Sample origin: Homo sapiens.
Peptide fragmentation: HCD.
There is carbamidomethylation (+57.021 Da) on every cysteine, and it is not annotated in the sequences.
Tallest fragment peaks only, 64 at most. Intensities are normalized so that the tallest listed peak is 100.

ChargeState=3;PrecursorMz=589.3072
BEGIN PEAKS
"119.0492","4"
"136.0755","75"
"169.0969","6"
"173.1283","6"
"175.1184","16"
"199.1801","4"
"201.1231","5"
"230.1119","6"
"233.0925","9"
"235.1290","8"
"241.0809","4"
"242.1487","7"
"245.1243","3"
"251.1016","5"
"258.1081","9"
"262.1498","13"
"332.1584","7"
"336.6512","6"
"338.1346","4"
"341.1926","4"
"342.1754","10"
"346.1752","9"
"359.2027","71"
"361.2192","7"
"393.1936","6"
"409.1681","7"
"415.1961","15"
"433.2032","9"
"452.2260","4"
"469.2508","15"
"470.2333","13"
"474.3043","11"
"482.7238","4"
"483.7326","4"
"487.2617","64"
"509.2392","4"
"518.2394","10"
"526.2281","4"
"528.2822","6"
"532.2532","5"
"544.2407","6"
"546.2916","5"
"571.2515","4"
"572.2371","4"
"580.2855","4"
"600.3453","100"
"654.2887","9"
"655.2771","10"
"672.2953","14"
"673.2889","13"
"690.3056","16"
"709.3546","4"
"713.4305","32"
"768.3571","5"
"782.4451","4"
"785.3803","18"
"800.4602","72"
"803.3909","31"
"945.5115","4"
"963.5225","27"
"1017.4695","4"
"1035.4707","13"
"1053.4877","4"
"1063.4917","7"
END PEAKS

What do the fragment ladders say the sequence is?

The precursor has m/z 589.3072 and charge 3+, which gives a neutral mass of 1764.900 Da.

From a start of water plus a proton (19.018), the y ions read from the C-terminal end:
y1 175.1184: +156.1006 = R
y2 262.1498: +87.0314 = S
y3 359.2027: +97.0529 = P
y4 487.2617: +128.0590 = Q
y5 600.3453: +113.0836 = L/I
y6 713.4305: +113.0852 = L/I
y7 800.4602: +87.0297 = S
y8 963.5225: +163.0623 = Y
Last y -> MH+ (whole peptide): 802.38 = residues left unassigned

From the N-terminus, the b series, with one proton (1.007) as its origin:
b2 258.1081: +257.1008 = a gap that fits A + W, or C(+57.02) + P, or E + Q (order open)
b(n) 690.3056: +432.1975 = residues left unassigned
b(n) 803.3909: +113.0853 = L/I
b(n) 1053.4877: +250.0968 = a gap that fits S + Y (order open)

Sequence with mass gaps: <257.1008><432.1975>LYSLLQPSR. L stands for leucine or isoleucine, which have the same mass.

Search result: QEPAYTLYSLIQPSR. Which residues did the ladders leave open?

QE accounts for the 257.1008 gap (calc. 257.101).
PAYT accounts for the 432.1975 gap (calc. 432.201).
Peptide mass: 1764.905 Da (calculated).

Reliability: secure, 99%
Assignments: {"y1": 175.1184, "y2": 262.1498, "y3": 359.2027, "y4": 487.2617, "y5": 600.3453, "y6": 713.4305, "y7": 800.4602, "y8": 963.5225, "b2": 258.1081, "b6": 690.3056, "b7": 803.3909, "b9": 1053.4877, "y2-17": 245.1243, "y3-18": 341.1926, "y3-17": 342.1754, "y4-18": 469.2508, "y4-17": 470.2333, "y4-18^2": 235.1290, "y7-18": 782.4451, "y8-18": 945.5115, "b2-17": 241.0809, "b3-17": 338.1346, "b4-17": 409.1681, "b5-18": 571.2515, "b5-17": 572.2371, "b6-18": 672.2953, "b7-18": 785.3803, "b9-18": 1035.4707, "a2": 230.1119, "int. PA": 169.0969, "int. SL-28": 173.1283, "int. SL": 201.1231, "int. YS-18": 233.0925, "int. IQ": 242.1487, "int. YS": 251.1016, "int. PAY": 332.1584, "int. PAYTL": 546.2916, "int. PAYTLY": 709.3546, "imm. Y": 136.0755}